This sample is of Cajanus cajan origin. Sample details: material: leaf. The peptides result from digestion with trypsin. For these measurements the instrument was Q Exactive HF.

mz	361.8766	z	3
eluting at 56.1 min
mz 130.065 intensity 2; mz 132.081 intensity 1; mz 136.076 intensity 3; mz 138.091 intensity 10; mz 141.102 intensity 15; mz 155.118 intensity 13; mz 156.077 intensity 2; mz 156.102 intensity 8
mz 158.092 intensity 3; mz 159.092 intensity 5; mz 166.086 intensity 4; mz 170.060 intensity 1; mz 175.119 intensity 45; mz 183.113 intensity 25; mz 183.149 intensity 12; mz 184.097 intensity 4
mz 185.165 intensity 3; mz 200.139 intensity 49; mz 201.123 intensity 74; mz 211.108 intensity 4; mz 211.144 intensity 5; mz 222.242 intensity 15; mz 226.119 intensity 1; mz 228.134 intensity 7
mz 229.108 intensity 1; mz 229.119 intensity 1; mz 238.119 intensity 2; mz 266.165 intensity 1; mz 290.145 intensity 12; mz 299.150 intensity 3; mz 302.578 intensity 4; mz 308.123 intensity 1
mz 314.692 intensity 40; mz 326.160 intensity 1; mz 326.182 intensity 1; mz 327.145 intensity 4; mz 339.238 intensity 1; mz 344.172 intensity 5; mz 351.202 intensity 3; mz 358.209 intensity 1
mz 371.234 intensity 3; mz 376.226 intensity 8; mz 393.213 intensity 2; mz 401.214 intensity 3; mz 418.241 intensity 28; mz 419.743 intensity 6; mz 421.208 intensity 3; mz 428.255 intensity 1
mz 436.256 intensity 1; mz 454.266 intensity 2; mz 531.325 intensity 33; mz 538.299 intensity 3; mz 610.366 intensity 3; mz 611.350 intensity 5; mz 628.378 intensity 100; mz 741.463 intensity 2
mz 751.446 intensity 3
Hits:
1. DLNLPLKDR (0.99)
Chemical formula: C47H82N14O15 | Calculated monoisotopic mass: 1082.6084 Da | Mass error: -0.4 ppm | Explained intensity: 74% | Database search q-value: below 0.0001 | Protein match: 16 kDa subunit of oxygen evolving system of photosystem II (KK1_015520, A0A151SZ67) | Measured neutral mass: 1082.608 Da
Assigned peaks: y_5 at 628.378 | a_2 at 201.123 | int(LN-CO) at 200.139 | y_1 at 175.119 | y_5^2+ at 314.692 | y_4 at 531.325 | y_3 at 418.241 | int(LP-CO) at 183.149 | y_2 at 290.145 | int(LN) at 228.134 | y_7-NH3^2+ at 419.743 | y_5-NH3 at 611.350 | int(LP) at 211.144 | b_2-H2O at 211.108 | y_1-NH3 at 158.092 | y_6^2+ at 371.234 | y_5-H2O at 610.366 | y_3-NH3 at 401.214 | int(PLKD) at 454.266 | y_6 at 741.463 | y_4^2+ at 266.165 | int(PLK) at 339.238 | b_2 at 229.119 | y_7^2+ at 428.255